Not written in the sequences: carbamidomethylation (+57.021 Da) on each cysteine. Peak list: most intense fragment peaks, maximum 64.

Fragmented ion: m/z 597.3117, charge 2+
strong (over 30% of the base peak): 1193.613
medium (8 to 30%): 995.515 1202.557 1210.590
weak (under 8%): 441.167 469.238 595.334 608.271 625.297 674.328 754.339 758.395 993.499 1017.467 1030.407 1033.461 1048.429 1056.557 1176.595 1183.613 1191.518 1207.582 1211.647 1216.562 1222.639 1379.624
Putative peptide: HGLQHEGIFR (low)
Matched peaks:
ion	m/z
y6	758.395
y9	1056.557
p	1193.613

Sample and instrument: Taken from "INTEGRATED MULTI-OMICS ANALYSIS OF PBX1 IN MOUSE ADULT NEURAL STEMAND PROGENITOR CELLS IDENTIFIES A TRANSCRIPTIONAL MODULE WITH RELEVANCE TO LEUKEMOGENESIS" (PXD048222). Origin (species): Mus musculus. Proteins lysed in SDS/urea, reduced with TCEP, alkylated with iodoacetamide, digested on S-Trap micro columns with trypsin/Lys-C, desalted on C18 SPE; LC-MS/MS on timsTOF Pro 2; replicate 1 in one batch, replicates 2-3 in a second batch. The peptides result from digestion with trypsin. The experiment used timsTOF Pro 2 as its mass spectrometer. Processing: isotope clusters collapsed and converted to charge 1; other peaks left as measured.